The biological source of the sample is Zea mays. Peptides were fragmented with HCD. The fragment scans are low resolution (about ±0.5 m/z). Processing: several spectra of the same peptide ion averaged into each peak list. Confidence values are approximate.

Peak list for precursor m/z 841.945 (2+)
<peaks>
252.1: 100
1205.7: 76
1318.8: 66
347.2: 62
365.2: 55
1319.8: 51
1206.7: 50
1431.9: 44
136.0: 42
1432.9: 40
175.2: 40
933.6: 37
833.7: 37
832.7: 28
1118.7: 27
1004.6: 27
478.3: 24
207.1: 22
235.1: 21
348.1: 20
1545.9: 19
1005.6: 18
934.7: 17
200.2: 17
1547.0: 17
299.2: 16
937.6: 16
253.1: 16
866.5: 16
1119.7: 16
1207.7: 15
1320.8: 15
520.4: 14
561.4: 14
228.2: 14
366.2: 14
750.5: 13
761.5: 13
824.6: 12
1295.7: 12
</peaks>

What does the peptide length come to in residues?
16 residues long.

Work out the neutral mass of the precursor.
1681.875 Da, found by subtracting 1.00728 from the m/z and multiplying the difference by 2.

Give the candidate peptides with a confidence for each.
HNILSNATATVASLDR (99%)

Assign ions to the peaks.
* 175.2 = y1
* 235.1 = b2-NH3
* 252.1 = b2
* 347.2 = b3-H2O
* 365.2 = b3
* 366.2 = b3+i
* 478.3 = b4
* 561.4 = y5
* 750.5 = b7
* 761.5 = y7
* 933.6 = y9
* 934.7 = y9+i
* 1004.6 = y10
* 1118.7 = y11
* 1119.7 = y11+i
* 1205.7 = y12
* 1206.7 = y12+i
* 1318.8 = y13
* 1319.8 = y13+i
* 1431.9 = y14
* 1432.9 = y14+i
* 1545.9 = y15
* 1547.0 = y15+i

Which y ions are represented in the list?
y1, y5, y7, y9, y10, y11, y12, y13, y14 and y15.

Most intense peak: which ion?
m/z 252.1, ion b2, the first 2 residues (HN), charge 1+.